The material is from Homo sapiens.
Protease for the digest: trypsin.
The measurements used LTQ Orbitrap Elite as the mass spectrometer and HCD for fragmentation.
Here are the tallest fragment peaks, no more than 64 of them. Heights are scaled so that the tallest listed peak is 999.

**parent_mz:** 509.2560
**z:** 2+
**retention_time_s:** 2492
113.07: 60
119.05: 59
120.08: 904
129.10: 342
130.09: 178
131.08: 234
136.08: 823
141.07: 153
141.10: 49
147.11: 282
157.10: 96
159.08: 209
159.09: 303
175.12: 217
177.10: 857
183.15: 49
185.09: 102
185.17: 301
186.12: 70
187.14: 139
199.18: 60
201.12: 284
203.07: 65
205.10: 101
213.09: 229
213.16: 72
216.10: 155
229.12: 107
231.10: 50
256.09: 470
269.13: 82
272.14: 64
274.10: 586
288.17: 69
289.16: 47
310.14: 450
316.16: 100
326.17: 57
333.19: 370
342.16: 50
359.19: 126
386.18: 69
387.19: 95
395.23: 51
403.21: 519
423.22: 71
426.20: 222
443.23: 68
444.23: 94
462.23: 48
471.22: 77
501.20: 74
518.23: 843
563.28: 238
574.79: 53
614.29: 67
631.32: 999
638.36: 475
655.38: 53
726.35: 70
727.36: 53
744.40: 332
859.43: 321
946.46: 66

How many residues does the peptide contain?
Its length is 9 residues.

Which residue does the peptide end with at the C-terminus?
Residue: arginine (R).

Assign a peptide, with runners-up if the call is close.
ASDLLDNNR
Certainty: 0.99

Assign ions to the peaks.
  175.12 y1
  289.16 y2
  403.21 y3
  518.23 y4
  631.32 y5
  744.40 y6
  859.43 y7
  946.46 y8
  159.08 b2
  274.10 b3
  387.19 b4
  272.14 y2-17
  386.18 y3-17
  501.20 y4-17
  614.29 y5-17
  141.07 b2-18
  256.09 b3-18
  131.08 a2
  359.19 a4

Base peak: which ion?
mz=631.32; ion=y5; description=the last 5 residues (LDNNR), charge 1+